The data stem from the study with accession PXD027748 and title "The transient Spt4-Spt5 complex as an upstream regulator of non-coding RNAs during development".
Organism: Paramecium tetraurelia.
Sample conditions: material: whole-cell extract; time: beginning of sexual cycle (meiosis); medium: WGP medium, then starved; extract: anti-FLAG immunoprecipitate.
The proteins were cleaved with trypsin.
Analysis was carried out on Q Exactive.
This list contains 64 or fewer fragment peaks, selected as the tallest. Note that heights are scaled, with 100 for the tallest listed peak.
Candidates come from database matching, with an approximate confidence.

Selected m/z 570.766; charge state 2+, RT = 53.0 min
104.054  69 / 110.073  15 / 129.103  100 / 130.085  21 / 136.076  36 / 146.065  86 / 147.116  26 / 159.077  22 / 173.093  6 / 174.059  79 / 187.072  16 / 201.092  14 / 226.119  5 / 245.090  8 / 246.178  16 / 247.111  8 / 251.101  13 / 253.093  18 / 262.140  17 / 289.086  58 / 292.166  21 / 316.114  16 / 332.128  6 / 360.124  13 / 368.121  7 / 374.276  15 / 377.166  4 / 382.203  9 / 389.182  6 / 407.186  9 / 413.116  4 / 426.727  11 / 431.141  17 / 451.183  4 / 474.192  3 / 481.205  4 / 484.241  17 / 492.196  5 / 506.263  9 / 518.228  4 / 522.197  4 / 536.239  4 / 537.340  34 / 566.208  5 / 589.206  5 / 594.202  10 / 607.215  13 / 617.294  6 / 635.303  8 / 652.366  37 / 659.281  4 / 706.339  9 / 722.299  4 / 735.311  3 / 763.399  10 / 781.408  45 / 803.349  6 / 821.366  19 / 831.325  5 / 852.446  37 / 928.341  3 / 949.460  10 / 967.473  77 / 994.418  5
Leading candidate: [+42.0106]-MDAEDYKVK (prob. 99%)
Modified residues: acetylation on the N-terminus
Molecular formula: C49H77N11O18S
Calculated monoisotopic mass: 1139.5169 Da
Bond coverage: 8 of 8
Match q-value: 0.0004
Neutral mass: 1139.517 Da
Residues the ladder does not order: none
Fragment annotation:
y1-18	129.103
a1	146.065
b1	174.059
y8	967.473
imm(M)	104.054
b2	289.086
y6	781.408
y5	652.366
y7	852.446
imm(Y)	136.076
y4	537.340
int. DA-28	159.077
int. YK	292.166
y1-17	130.085
int. DAED	431.141
y8^2	484.241
int. DA	187.072
int. DAE	316.114
y2	246.178
y3	374.276
b3	360.124
y7^2	426.727
y6-18	763.399
y8-18	949.460
int. DYKV	506.263
y6-18^2	382.203
a3	332.128
b8	994.418
int. EDYK	536.239